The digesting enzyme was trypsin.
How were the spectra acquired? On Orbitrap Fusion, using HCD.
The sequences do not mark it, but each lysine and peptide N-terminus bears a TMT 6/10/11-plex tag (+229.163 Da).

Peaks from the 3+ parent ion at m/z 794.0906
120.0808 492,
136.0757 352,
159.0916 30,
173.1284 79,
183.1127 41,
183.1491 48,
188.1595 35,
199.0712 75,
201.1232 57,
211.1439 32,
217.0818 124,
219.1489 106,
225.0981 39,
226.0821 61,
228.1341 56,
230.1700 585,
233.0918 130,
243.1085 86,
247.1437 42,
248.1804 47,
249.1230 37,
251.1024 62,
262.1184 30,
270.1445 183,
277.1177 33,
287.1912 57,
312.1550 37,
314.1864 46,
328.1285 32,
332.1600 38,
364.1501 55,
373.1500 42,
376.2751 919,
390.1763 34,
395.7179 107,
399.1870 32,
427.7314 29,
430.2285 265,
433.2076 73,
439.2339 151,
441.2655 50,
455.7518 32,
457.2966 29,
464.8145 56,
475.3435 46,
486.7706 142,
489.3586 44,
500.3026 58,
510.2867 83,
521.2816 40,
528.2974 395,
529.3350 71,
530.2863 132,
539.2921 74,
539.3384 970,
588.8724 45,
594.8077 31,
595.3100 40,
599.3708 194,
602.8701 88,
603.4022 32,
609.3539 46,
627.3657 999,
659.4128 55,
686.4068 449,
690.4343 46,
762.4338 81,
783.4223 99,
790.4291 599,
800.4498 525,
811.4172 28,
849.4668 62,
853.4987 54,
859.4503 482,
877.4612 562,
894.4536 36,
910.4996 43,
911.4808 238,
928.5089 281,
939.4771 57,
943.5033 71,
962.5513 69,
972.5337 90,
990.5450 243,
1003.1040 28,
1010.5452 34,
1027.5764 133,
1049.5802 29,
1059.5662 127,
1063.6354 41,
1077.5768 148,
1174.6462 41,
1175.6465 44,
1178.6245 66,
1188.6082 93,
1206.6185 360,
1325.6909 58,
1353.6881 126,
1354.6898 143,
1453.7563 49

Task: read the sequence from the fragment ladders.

The neutral mass calculated from the precursor m/z 794.0906 and charge 3+ is 2379.250 Da.

Here is the y series, read from the C-terminus and starting from water plus a proton (19.018):
y1 376.2751: +357.2573 = K(+229.16)
y2 539.3384: +163.0633 = Y
y3 686.4068: +147.0684 = F
y4 800.4498: +114.0430 = N
y5 928.5089: +128.0591 = Q
y6 1027.5764: +99.0675 = V
y7 1174.6462: +147.0698 = F
Final y -> MH+: 1205.61 = an open gap

Beginning at a proton (1.007), read the b ions from the N-terminus:
b1 287.1912: +286.1839 = G with the terminal +229.16
b3 441.2655: +154.0743 = perhaps G + P (order unknown)
b4 528.2974: +87.0319 = S
b5 627.3657: +99.0683 = V
b6 790.4291: +163.0634 = Y
b7 877.4612: +87.0321 = S
b8 990.5450: +113.0838 = L/I
b9 1077.5768: +87.0318 = S
b10 1206.6185: +129.0417 = E
b11 1353.6881: +147.0696 = F

So far the sequence reads G<154.0743>SVYSLSEFVQNFYK, with masses in place of the unread parts. Any L could be I.

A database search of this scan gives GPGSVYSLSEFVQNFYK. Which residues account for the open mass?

154.0743 Da is PG, whose residues add up to 154.074.
Calculated mass 2379.252 Da; observed 2379.250 Da.

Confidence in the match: 0.99
Assignments: 627.3657 = b5 | 539.3384 = y2 | 376.2751 = y1 | 790.4291 = b6 | 230.1700 = cleaved tag | 877.4612 = b7 | 800.4498 = y4 | 120.0808 = Imm-F | 859.4503 = b7-H2O | 686.4068 = y3 | 528.2974 = b4 | 1206.6185 = b10 | 136.0757 = Imm-Y | 928.5089 = y5 | 990.5450 = b8 | 911.4808 = y5-NH3 | 599.3708 = a5 | 1077.5768 = b9 | 1354.6898 = b11 iso1 | 1027.5764 = y6 | 233.0918 = int(YS-H2O) | 1059.5662 = b9-H2O | 1353.6881 = b11 | 217.0818 = int(SE) | 219.1489 = int(FV-CO) | 783.4223 = y4-NH3 | 1188.6082 = b10-H2O | 972.5337 = b8-H2O | 243.1085 = int(QN) | 510.2867 = b4-H2O | 762.4338 = a6 | 173.1284 = int(SL-CO) | 199.0712 = int(SE-H2O) | 962.5513 = a8 | 1178.6245 = a10 | 849.4668 = a7 | 251.1024 = int(YS) | 500.3026 = a4 | 1325.6909 = a11 | 287.1912 = b1 | 201.1232 = int(SL) | 228.1341 = int(VQ) | 364.1501 = int(SEF) | 441.2655 = b3 | 609.3539 = b5-H2O | 1175.6465 = y7 iso1 | 247.1437 = int(FV) | 183.1127 = int(SL-H2O) | 1174.6462 = y7 | 249.1230 = int(EF-CO) | 390.1763 = int(QNF) | 1010.5452 = y6-NH3 | 277.1177 = int(EF) | 262.1184 = int(NF) | 1049.5802 = a9